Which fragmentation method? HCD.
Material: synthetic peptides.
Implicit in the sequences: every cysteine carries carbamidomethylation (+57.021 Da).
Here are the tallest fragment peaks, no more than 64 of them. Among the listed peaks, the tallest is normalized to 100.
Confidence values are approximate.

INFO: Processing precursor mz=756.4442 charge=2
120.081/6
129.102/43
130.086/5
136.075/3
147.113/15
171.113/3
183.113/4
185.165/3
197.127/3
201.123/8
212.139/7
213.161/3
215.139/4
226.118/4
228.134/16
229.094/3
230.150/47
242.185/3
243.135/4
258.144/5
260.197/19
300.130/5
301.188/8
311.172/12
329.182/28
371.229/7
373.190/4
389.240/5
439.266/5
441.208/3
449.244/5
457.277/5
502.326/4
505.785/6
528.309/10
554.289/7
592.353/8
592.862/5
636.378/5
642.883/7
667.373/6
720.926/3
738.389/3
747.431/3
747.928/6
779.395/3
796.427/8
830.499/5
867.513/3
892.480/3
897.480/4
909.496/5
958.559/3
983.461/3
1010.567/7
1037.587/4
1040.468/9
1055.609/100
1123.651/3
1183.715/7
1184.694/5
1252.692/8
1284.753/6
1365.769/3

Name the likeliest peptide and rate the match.
AGVTKPQTNLLELK 0.99

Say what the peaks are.
129.102 (y1-H2O), 130.086 (y1-NH3), 147.113 (y1), 183.113 (internal VT-H2O), 201.123 (internal VT), 212.139 (internal TK-H2O), 215.139 (internal LE-CO), 226.118 (internal PQ), 228.134 (b3), 230.150 (internal TK), 242.185 (y2-H2O), 243.135 (internal LE), 258.144 (internal GVT), 260.197 (y2), 301.188 (a4), 311.172 (b4-H2O), 329.182 (b4), 371.229 (y3-H2O), 389.240 (y3), 439.266 (b5-H2O), 441.208 (internal PQTN), 449.244 (b9^2+), 457.277 (b5), 502.326 (y4), 505.785 (b10^2+), 528.309 (y9^2+), 592.353 (y10^2+), 642.883 (y11^2+), 720.926 (y13^2+), 747.928 (precursor-NH3^2+), 830.499 (y7), 897.480 (b9), 958.559 (y8), 1010.567 (b10), 1055.609 (y9), 1123.651 (b11), 1183.715 (y10), 1252.692 (b12), 1284.753 (y11), 1365.769 (b13)

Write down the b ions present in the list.
b3, b4, b5, b9, b10, b11, b12 and b13.